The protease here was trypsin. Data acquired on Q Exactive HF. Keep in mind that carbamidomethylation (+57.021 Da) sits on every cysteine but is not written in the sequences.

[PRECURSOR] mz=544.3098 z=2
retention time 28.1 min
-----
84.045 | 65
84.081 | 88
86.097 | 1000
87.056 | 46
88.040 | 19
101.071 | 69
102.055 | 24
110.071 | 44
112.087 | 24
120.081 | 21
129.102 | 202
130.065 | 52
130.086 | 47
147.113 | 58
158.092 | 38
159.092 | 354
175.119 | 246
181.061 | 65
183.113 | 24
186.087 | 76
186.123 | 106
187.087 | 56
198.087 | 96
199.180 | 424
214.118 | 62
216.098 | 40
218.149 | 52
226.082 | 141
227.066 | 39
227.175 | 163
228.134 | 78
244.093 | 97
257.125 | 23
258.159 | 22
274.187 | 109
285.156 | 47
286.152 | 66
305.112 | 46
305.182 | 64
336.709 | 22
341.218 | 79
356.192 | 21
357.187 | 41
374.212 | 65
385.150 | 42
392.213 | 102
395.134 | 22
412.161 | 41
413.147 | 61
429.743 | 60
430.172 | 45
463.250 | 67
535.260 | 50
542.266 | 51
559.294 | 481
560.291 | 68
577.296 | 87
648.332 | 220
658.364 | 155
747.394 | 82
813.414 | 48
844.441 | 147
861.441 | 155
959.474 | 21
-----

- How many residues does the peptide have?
  11 amino acid residues.

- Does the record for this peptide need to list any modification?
  The answer is no.

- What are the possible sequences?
  #1 ILNVANASSAK (prob. 99%)

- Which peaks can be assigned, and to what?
    84.081 imm. K-NH3
  86.097 imm. L/I
  87.056 imm. N
  129.102 y1-H2O+
  130.086 y1-NH3+
  147.113 y1+
  158.092 int(AN-CO)
  186.087 int(AN)
  186.123 int(NV-CO)
  199.180 a2+
  214.118 int(NV)
  218.149 y2+
  227.175 b2+
  228.134 int(LN)
  257.125 int(ANA)
  285.156 int(NVA)
  305.182 y3+
  341.218 b3+
  356.192 int(VANA)
  392.213 y4+
  463.250 y5+
  577.296 y6+
  648.332 y7+
  747.394 y8+
  861.441 y9+

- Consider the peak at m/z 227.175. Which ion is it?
  m/z 227.175 is assigned as b2+, that is, the first 2 residues (IL), charge 1+.

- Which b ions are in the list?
  b2 and b3.